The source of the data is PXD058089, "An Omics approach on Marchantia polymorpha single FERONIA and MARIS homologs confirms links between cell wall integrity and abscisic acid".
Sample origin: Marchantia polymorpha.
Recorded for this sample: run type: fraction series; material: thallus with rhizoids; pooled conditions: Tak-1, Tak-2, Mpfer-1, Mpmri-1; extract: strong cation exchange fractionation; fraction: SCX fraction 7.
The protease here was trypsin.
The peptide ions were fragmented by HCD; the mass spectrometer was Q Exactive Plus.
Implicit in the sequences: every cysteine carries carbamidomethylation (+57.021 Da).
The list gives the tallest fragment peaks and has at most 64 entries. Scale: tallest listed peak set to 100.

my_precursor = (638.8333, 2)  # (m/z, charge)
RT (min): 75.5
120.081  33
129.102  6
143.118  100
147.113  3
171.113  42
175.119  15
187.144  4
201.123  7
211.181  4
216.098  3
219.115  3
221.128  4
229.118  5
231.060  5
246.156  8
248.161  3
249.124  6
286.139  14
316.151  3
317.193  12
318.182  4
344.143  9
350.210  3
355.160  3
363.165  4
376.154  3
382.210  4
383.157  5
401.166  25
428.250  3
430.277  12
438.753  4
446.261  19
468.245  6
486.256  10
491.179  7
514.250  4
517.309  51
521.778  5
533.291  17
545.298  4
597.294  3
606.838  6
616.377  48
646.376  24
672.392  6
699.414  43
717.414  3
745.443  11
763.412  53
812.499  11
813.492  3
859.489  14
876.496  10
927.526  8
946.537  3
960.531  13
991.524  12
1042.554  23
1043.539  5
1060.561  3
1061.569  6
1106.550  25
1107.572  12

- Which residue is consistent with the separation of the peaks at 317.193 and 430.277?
  For a gap of 113.084, the match is leucine or isoleucine (L/I), with residue mass 113.084.

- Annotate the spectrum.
  175.119 [y1], 246.156 [y2], 317.193 [y3], 430.277 [y4], 517.309 [y5], 616.377 [y6], 763.412 [y7], 382.210 [y7++], 876.496 [y8], 438.753 [y8++], 991.524 [y9], 1106.550 [y10], 171.113 [b2], 286.139 [b3], 401.166 [b4], 514.250 [b5], 699.414 [y7-CH4SO], 350.210 [y7-CH4SO++], 812.499 [y8-CH4SO], 927.526 [y9-CH4SO], 1042.554 [y10-CH4SO], 383.157 [b4-H2O], 143.118 [a2], 486.256 [a5], 201.123 [int. SL], 229.118 [int. ID], 231.060 [int. DD], 344.143 [int. IDD], 376.154 [int. DIM(+15.99)], 491.179 [int. DDIM(+15.99)]

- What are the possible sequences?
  {"GIDDIM(+15.99)VSLAAR": "confident"}
Likely co-fragmented peptide: GIFTNVISPTTK (2+, m/z 639.36): 147.113 [y1], 248.161 [y2], 318.182 [b3], 446.261 [y4], 533.291 [y5], 646.376 [y6], 745.443 [y7], 859.489 [y8], 960.531 [y9]